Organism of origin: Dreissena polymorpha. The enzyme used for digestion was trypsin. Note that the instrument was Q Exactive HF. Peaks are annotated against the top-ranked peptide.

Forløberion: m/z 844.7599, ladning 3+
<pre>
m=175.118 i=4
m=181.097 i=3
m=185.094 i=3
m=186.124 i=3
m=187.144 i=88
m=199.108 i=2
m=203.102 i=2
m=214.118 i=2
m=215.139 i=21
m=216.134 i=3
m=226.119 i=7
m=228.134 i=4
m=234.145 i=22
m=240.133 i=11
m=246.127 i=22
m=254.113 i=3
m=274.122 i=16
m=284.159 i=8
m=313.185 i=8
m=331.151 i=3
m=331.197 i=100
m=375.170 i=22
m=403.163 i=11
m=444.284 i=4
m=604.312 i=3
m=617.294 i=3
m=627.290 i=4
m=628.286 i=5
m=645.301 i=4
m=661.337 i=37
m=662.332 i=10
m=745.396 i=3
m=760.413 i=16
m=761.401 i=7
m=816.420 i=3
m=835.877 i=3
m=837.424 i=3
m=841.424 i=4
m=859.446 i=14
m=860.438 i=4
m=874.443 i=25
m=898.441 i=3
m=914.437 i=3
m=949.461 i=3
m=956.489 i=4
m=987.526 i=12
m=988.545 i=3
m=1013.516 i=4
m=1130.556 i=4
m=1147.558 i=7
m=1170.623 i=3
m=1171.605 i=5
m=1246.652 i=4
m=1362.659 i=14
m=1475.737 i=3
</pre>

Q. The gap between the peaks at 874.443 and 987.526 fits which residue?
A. Between the peaks lies a gap of 113.083, matching leucine or isoleucine (L/I), for which the residue mass is 113.084.

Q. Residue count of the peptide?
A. The peptide is 23 residues long.

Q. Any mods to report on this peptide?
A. Yes, it is modified: carbamidomethylation on C3, carbamidomethylation on C14 and carbamidomethylation on C19.

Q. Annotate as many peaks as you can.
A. 181.10 int(PT-H2O); 185.09 int(PS); 186.12 int(NV-CO); 187.14 a2+; 199.11 int(PT); 214.12 int(NV); 215.14 b2+; 216.13 y2-H2O+; 228.13 int(LN); 234.15 y2+; 246.13 int(IC[+57.0215]-CO); 274.12 int(IC[+57.0215]); 313.19 y3-H2O+; 331.20 y3+; 375.17 b3+; 403.16 int(C[+57.0215]IE); 444.28 y4+; 604.31 y5+; 617.29 b5+; 661.34 y6+; 745.40 b6+; 760.41 y7+; 837.42 y16++; 841.42 b7-H2O+; 859.45 b7+; 874.44 y8+; 956.49 b8+; 987.53 y9+; 1147.56 y10+; 1170.62 b10+; 1362.66 y13+; 1475.74 y14+

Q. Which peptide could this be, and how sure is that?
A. TIC[+57.0215]IEKNPTLGGTC[+57.0215]LNVGC[+57.0215]IPSK
Est. probability: 99%

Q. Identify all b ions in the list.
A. b2, b3, b5, b6, b7, b8 and b10.

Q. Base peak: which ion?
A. Peak m/z 331.197 -> y3+: the last 3 residues (PSK), charge 1+.